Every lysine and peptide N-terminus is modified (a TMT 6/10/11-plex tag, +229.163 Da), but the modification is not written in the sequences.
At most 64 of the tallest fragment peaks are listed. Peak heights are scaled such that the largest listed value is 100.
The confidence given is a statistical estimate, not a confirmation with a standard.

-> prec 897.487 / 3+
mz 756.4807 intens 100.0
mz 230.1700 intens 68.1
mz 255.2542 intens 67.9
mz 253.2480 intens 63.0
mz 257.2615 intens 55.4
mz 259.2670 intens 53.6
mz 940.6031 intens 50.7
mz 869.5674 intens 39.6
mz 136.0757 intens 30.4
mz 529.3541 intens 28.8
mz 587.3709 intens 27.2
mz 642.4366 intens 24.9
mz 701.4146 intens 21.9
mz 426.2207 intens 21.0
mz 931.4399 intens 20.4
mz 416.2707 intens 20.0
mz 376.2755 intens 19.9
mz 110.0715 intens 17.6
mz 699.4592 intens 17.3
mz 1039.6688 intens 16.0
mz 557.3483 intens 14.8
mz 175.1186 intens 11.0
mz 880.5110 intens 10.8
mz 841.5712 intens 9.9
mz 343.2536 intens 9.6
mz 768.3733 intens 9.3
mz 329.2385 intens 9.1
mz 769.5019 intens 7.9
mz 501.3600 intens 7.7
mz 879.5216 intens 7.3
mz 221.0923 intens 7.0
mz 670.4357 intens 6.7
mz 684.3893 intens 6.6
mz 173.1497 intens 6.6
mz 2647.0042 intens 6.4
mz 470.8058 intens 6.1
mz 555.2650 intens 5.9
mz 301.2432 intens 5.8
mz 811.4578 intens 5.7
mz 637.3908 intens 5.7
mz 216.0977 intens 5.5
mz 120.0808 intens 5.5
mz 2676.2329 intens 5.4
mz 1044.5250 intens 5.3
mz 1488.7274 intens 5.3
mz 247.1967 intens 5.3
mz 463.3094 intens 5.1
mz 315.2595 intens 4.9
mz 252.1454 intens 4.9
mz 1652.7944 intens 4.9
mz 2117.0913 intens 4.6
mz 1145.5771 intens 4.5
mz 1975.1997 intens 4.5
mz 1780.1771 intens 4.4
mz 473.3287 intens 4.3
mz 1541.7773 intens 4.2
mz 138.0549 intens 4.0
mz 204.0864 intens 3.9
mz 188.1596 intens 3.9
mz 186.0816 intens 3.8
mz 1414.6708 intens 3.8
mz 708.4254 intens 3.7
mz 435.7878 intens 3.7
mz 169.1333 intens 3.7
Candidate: VSIIGGLAVYGATNTLYNVEGGHR
Posterior probability: 0.99
Runners-up: none in contention
Chemical formula: C117[13C]4H193N32[15N]O36
Calculated monoisotopic mass: 2689.4391 Da
Intensity explained: 53%
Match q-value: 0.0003
Residues whose order the peaks leave open: G11-N14, N18-V19, G21-H23
Ion assignments:
175.1186,y1
426.2207,y4
555.2650,y5
768.3733,y7
931.4399,y8
1044.5250,y9
1145.5771,y10
1488.7274,y14
329.2385,b1
416.2707,b2
529.3541,b3
642.4366,b4
699.4592,b5
756.4807,b6
869.5674,b7
940.6031,b8
1039.6688,b9
1414.6708,y13-NH3
301.2432,a1
501.3600,a3
841.5712,a7
216.0977,internal TN
221.0923,internal YG
110.0715,Imm-H
136.0757,Imm-Y
230.1700,cleaved tag

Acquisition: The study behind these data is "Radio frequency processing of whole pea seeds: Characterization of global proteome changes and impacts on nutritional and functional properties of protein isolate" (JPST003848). Taxonomy: Lathyrus oleraceus subsp. oleraceus. Sample details: material: seed protein isolate. For digestion, trypsin was used. Data acquired on Q Exactive.